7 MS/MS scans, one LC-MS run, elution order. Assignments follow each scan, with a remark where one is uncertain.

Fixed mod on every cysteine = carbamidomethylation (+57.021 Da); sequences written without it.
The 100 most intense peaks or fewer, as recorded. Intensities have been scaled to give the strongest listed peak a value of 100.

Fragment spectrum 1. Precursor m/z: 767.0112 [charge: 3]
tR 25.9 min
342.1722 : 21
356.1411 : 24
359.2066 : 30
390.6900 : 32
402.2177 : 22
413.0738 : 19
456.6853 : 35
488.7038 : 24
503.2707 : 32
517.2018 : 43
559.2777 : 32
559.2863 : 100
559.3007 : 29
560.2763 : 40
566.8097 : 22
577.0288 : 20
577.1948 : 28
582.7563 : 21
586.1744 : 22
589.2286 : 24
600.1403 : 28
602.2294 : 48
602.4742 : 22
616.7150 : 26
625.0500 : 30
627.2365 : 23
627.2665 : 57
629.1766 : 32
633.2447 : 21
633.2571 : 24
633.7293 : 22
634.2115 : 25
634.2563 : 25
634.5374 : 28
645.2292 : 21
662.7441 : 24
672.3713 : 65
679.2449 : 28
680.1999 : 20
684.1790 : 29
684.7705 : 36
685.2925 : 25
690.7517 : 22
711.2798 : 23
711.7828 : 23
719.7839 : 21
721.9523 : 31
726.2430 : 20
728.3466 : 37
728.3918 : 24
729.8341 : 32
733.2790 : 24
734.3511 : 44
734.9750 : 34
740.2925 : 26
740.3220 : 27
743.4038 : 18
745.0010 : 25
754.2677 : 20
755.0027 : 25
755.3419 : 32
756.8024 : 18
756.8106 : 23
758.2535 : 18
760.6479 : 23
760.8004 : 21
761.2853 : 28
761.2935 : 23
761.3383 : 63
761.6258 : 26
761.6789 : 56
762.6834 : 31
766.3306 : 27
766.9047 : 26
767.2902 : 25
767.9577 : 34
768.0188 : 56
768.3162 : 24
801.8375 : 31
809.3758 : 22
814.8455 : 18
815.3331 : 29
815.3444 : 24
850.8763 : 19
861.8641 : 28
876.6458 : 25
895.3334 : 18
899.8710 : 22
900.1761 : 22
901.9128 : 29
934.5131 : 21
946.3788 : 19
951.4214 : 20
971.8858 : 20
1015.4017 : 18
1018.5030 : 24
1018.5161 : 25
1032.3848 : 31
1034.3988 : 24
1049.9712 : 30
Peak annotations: 559.2863 (y5+) | 672.3713 (y6+ +L) | 743.4038 (y7+ +A) | 1018.5161 (y10+ +SST) | 1049.9712 (y20++) | 728.3466 (b7+) | 684.7705 (b13++) | 719.7839 (b14-NH3++) | 729.8341 (b15-H3PO4++) | 861.8641 (b17-H2O++) | 734.3511 (p-H3PO4+++) | 761.3383 (p-NH3+++) | 761.6789 (p-NH3+++ isotope)
Best hit: AEEGGRQSGES[+79.9663]LSSTALGTPER
Certainty: 0.40
Could also be: AEEGGRQS[+79.9663]GESLSSTALGTPER [0.40]

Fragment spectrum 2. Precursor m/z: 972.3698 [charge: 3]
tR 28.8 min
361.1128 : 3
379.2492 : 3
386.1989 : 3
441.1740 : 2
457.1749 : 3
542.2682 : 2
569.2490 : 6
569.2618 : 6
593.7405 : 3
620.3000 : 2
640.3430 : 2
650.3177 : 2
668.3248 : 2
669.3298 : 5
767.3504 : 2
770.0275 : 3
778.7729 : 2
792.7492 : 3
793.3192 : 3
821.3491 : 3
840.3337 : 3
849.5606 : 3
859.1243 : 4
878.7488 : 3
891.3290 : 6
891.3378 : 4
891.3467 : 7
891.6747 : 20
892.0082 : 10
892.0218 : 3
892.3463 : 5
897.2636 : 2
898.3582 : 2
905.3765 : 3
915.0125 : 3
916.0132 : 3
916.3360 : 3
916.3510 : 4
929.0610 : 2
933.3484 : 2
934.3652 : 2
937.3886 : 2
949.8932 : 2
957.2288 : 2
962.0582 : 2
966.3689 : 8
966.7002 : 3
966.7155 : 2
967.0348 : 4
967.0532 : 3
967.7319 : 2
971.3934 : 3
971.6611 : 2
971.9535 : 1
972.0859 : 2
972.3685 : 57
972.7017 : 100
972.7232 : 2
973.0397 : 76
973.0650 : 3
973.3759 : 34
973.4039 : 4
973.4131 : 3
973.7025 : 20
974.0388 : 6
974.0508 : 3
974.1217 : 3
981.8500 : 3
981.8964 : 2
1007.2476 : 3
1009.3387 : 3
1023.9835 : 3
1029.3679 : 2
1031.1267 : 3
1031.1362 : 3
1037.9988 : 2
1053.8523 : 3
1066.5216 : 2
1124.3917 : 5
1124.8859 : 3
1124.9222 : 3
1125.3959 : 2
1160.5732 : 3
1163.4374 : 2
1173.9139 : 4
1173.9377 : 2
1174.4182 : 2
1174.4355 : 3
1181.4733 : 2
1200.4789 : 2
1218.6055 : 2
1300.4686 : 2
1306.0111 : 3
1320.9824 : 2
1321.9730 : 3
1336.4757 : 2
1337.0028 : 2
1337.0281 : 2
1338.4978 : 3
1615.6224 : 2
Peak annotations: 1163.4374 (y9+) | 1300.4686 (y10+ +H) | 916.3360 (y15++) | 1124.3917 (y19++) | 1173.9139 (y20++ +V) | 891.3378 (y23+++ +PDL) | 569.2618 (b6+) | 668.3248 (b7+ +V) | 1615.6224 (b16+) | 934.3652 (b18++ +HD) | 650.3177 (b7-H2O+) | 937.3886 (b10-H2O+) | 1181.4733 (b12-H2O+) | 966.3689 (p-H2O+++) | 972.3685 (p+++) | 966.7002 (p-H2O+++ isotope) | 967.0348 (p-H2O+++ 2nd isotope) | 972.7017 (p+++ isotope) | 973.0397 (p+++ 2nd isotope) | 973.3759 (p+++ 3rd isotope) | 1124.8859 (y19++ isotope) | 1125.3959 (y19++ 2nd isotope) | 1174.4182 (y20++ isotope)
Best hit: GDAPDLVDDGEDESAEHDEY[+79.9663]IDGDEK
Certainty: 0.90
Formula: C115H168N29O58P

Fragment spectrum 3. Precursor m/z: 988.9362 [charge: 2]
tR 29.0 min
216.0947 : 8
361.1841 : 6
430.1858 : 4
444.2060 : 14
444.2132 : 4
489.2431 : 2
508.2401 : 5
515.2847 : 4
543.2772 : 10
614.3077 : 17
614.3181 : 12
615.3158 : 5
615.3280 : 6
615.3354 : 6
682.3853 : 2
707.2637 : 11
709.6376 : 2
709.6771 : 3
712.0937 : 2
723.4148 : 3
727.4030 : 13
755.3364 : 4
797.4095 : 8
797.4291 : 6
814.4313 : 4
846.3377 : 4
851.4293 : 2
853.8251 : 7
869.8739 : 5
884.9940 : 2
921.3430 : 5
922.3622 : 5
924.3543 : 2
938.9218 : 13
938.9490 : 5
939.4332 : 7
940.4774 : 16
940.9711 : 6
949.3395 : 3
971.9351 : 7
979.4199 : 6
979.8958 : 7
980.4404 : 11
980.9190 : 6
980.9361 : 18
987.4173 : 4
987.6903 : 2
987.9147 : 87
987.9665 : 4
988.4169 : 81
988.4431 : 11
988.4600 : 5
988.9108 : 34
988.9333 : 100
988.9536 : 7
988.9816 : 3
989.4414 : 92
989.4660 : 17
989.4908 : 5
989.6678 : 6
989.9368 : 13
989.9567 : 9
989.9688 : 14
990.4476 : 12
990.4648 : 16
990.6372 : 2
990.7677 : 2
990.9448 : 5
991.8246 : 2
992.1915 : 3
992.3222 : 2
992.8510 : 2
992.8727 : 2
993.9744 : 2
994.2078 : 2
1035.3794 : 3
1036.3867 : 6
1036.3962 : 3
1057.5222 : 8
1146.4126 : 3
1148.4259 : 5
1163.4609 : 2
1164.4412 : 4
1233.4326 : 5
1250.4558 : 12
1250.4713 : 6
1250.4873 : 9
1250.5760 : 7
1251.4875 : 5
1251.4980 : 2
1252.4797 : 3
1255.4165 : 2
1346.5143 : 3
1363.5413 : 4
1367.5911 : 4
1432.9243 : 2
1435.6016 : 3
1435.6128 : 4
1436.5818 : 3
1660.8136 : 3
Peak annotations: 361.1841 (y3+ +GER) | 489.2431 (y4+ +Q) | 1035.3794 (y8+) | 1163.4609 (y9+ +Q) | 1250.4713 (y10+ +S) | 1363.5413 (y11+ +L) | 216.0947 (b2+ +SQ) | 444.2060 (b4+ +ID) | 543.2772 (b5+ +V) | 614.3181 (b6+ +A) | 727.4030 (b7+ +L) | 814.4313 (b8+ +S) | 1057.5222 (b10+ +QD) | 1146.4126 (y9-NH3+) | 1233.4326 (y10-NH3+) | 1346.5143 (y11-NH3+) | 797.4095 (b8-NH3+) | 515.2847 (a5+) | 980.4404 (p-NH3++) | 988.9333 (p++) | 444.2132 (int(LSQD)) | 615.3158 (b6+ isotope) | 980.9361 (p-NH3++ isotope) | 989.4414 (p++ isotope)
Best hit: SQIDVALSQDSTY[+79.9663]QGER
Certainty: 0.98
Formula: C78H126N23O35P

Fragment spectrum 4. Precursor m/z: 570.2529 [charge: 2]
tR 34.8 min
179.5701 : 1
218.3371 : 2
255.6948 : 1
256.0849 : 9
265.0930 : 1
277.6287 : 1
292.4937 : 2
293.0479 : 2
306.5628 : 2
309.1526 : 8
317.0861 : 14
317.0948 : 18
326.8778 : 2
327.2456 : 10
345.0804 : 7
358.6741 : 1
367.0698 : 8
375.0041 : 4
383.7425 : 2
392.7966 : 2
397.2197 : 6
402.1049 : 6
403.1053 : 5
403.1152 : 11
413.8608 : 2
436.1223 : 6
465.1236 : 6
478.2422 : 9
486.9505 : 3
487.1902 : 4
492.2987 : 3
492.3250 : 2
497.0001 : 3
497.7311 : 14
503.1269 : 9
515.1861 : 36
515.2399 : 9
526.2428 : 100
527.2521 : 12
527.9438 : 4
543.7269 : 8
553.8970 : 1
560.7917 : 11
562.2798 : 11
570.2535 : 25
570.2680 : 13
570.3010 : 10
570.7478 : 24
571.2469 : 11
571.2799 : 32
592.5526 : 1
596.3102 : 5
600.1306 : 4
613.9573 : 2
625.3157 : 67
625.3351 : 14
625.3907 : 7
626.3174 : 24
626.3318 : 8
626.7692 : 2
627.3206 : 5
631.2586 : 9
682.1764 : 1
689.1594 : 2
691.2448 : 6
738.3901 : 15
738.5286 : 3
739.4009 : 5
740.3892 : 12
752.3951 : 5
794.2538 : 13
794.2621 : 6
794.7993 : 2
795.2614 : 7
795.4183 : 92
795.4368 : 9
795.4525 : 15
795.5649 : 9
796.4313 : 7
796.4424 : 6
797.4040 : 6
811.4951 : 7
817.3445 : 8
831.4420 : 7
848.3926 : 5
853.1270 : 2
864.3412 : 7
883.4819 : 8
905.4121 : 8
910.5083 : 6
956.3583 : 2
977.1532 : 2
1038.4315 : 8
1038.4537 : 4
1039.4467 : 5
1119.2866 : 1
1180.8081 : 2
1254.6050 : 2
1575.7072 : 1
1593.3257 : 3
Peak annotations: 526.2428 (y4+) | 625.3157 (y5+ +V) | 738.3901 (y6+ +L) | 795.4183 (y7+ +G) | 1038.4537 (y8+ +Y[+79.9663]) | 345.0804 (b2+ +TY[+79.9663]) | 402.1049 (b3+ +G) | 515.1861 (b4+ +L) | 317.0861 (a2+) | 487.1902 (a4+) | 570.2535 (p++) | 626.3174 (y5+ isotope) | 627.3206 (y5+ 2nd isotope)
Best hit: TY[+79.9663]GLVGYMR
Certainty: 0.99
Formula: C48H75N12O16PS

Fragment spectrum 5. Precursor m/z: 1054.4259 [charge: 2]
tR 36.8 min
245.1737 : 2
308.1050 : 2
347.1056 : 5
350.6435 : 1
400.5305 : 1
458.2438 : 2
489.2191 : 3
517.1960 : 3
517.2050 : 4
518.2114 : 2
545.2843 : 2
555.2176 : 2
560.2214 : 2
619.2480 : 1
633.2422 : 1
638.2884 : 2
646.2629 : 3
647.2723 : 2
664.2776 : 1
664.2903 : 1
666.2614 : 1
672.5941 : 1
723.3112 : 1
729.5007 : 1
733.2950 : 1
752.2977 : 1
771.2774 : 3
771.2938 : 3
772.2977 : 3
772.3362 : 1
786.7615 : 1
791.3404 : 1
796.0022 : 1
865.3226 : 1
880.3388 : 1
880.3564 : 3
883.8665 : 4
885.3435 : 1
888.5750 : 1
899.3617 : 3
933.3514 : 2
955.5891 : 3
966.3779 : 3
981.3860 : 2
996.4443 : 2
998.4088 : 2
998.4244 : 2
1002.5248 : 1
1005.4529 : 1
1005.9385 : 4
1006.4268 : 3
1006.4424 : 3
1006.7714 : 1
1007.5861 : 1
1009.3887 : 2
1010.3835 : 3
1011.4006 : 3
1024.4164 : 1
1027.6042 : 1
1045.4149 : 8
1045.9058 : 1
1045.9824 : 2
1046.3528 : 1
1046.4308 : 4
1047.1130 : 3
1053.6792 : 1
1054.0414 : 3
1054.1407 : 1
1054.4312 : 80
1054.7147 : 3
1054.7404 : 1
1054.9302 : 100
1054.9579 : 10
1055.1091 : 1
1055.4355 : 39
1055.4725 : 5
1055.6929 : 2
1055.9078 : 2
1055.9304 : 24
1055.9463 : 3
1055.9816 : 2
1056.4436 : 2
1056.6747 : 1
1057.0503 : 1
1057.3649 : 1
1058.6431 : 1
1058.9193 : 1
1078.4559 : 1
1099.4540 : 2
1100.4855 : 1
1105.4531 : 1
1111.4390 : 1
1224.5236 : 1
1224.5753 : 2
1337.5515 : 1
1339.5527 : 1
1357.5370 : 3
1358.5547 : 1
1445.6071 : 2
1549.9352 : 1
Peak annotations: 555.2176 (y5+) | 771.2938 (y7+ +DT) | 885.3435 (y8+ +N) | 998.4244 (y9+ +L) | 1099.4540 (y10+ +T) | 1357.5370 (y12+ +EE) | 347.1056 (b3+ +CGE) | 517.2050 (b5+ +GL) | 664.2776 (b6+ +F) | 880.3564 (b8+ +SE) | 1009.3887 (b9+ +E) | 1337.5515 (b12+ +TLN) | 981.3860 (y9-NH3+) | 1339.5527 (y12-H2O+) | 646.2629 (b6-H2O+) | 733.2950 (b7-H2O+) | 1005.4529 (p-H3PO4++) | 1045.4149 (p-H2O++) | 1054.4312 (p++) | 518.2114 (b5+ isotope) | 647.2723 (b6-H2O+ isotope) | 772.2977 (y7+ isotope) | 1010.3835 (b9+ isotope) | 1054.9302 (p++ isotope) | 1055.4355 (p++ 2nd isotope)
Best hit: CGEGLFSEETLNDTSGS[+79.9663]PK
Certainty: 0.90
Could also be: CGEGLFSEETLNDTS[+79.9663]GSPK [0.10]
Formula: C83H131N22O38PS

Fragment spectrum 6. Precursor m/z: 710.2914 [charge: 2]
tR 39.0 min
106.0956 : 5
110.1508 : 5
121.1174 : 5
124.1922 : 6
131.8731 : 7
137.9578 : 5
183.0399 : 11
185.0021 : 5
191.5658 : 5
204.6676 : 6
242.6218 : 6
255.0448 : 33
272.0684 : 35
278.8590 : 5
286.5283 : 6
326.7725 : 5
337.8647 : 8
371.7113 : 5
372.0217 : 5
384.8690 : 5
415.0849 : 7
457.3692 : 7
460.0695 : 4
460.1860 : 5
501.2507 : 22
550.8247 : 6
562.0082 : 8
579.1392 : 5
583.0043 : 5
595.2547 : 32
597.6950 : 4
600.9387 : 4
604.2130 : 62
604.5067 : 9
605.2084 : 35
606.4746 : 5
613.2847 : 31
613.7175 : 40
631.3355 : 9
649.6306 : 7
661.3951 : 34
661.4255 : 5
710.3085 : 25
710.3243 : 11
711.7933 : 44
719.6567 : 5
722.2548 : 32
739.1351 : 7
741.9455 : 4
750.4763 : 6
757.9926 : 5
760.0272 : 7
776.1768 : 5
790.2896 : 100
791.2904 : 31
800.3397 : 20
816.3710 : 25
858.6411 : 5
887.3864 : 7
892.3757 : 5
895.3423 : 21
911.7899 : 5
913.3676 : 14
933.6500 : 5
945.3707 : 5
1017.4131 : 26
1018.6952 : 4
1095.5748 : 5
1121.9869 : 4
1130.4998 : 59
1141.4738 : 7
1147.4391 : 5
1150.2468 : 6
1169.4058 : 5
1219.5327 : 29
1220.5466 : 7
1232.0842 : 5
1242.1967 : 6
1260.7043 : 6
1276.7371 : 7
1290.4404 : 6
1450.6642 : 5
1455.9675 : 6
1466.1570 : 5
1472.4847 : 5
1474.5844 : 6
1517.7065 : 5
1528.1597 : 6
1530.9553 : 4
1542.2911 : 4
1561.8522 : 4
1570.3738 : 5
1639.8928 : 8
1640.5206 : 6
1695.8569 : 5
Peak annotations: 604.2130 (y4+) | 790.2896 (y5+ +W) | 1017.4131 (y7+ +NL) | 1130.4998 (y8+ +L) | 816.3710 (b6+) | 272.0684 (b2-H2O+) | 501.2507 (int(CLNL)) | 791.2904 (y5+ isotope)
Best hit: ECLNLWGY[+79.9663]ER
Certainty: 0.90
Formula: C59H87N16O21PS

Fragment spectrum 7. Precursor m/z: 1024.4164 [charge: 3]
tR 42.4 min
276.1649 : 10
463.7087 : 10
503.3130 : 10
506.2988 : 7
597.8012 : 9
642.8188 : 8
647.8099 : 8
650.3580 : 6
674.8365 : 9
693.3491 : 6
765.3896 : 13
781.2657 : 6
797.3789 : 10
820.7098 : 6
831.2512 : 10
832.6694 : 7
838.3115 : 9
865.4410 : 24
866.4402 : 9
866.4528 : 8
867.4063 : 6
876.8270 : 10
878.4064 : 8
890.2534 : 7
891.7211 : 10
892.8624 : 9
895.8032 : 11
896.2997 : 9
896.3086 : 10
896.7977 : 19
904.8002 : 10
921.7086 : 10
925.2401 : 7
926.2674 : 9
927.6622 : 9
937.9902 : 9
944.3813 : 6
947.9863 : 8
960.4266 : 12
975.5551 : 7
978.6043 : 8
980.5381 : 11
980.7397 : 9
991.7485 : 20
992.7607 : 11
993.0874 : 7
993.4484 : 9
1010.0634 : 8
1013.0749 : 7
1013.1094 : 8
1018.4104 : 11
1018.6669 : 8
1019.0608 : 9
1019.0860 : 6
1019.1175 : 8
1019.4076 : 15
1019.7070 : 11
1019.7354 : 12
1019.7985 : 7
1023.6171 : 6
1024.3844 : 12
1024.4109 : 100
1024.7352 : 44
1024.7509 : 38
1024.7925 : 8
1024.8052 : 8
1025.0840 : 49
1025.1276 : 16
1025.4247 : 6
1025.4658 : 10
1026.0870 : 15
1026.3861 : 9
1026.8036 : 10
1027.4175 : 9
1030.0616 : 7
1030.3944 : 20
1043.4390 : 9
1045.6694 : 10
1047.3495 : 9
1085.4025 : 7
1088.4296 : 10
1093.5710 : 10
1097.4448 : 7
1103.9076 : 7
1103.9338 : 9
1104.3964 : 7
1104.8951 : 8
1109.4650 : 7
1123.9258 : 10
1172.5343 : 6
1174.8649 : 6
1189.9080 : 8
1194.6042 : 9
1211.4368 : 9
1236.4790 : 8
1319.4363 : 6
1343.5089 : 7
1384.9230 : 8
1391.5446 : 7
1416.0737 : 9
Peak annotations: 650.3580 (y5+) | 865.4410 (y7+ +TN) | 1093.5710 (y9+ +DI) | 1194.6042 (y10+ +T) | 597.8012 (y10++) | 878.4064 (y15++) | 1019.4076 (y17++ +S[+79.9663]D) | 867.4063 (b8+) | 895.8032 (b15++) | 1047.3495 (b18++ +STD) | 1103.9076 (b19++ +I) | 1211.4368 (b21++ +TN) | 991.7485 (p-H3PO4+++) | 1018.4104 (p-H2O+++) | 1024.4109 (p+++) | 866.4402 (y7+ isotope) | 896.2997 (b15++ isotope) | 896.3086 (b15++ isotope) | 896.7977 (b15++ 2nd isotope) | 1024.7509 (p+++ isotope) | 1025.0840 (p+++ 2nd isotope) | 1025.4247 (p+++ 3rd isotope)
Best hit: MADHLEGLS[+79.9663]S[+79.9663]DDEETSTDITNFNLEK
Certainty: 0.40
Could also be: MADHLEGLS[+79.9663]SDDEET[+79.9663]STDITNFNLEK [0.15]; MADHLEGLS[+79.9663]SDDEETS[+79.9663]TDITNFNLEK [0.10]; MADHLEGLSS[+79.9663]DDEET[+79.9663]STDITNFNLEK [0.10]

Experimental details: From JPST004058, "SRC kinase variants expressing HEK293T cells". Sample: Homo sapiens. Experimental condition: strain: HEK293T; material: cell lysate; extract: TiO2 phosphopeptide enrichment. Proteolytic enzyme: trypsin.